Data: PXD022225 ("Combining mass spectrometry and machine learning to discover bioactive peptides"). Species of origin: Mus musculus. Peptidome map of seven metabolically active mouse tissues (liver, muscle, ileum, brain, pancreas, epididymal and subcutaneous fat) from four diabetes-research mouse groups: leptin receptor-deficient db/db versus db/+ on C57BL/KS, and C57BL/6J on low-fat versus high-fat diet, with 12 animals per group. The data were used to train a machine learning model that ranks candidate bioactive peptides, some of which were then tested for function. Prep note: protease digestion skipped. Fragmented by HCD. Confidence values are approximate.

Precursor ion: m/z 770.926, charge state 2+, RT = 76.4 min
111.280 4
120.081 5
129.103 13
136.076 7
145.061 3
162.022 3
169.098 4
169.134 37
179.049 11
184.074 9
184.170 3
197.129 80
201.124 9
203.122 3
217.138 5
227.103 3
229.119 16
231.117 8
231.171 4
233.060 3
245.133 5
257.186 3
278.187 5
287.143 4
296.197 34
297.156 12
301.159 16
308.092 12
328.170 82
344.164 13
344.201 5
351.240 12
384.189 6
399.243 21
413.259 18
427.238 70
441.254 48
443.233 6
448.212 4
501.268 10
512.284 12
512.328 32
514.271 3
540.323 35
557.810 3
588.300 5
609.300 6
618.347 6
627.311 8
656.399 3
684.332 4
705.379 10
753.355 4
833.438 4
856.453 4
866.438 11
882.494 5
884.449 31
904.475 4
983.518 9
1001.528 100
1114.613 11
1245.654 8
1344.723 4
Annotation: 231.17 = y2, 618.35 = y6, 705.38 = y7, 833.44 = y8, 904.48 = y9, 1001.53 = y10, 501.27 = y10(2+), 1114.61 = y11, 557.81 = y11(2+), 1245.65 = y12, 1344.72 = y13, 197.13 = b2, 296.20 = b3, 427.24 = b4, 540.32 = b5, 983.52 = y10-18, 278.19 = b3-18, 169.13 = a2, 399.24 = a4, 512.33 = a5, 145.06 = internal GS, 169.10 = internal PA, 201.12 = internal SI, 203.12 = internal VM-28, 217.14 = internal MI-28, 231.12 = internal VM, 245.13 = internal MI, 297.16 = internal PAQ, 328.17 = internal PVM, 344.20 = internal VMI, 384.19 = internal PAQS, 441.25 = internal PVMI, 512.28 = internal PAQSK, 627.31 = internal PAQSKD
Plausible peptides: {"VPVMIPAQSKDGSIV": "99%"}
Chemical formula: C68H117N17O21S
Theoretical neutral mass: 1539.8331 Da
Intensity explained: 74%
Cleavages seen: 9 of 14
Protein match: Coxsackievirus and adenovirus receptor homolog (Cxadr, P97792)
Observed mass: 1539.837 Da
Order not fixed by the main ion series: V1-P2, K10-S13, I14-V15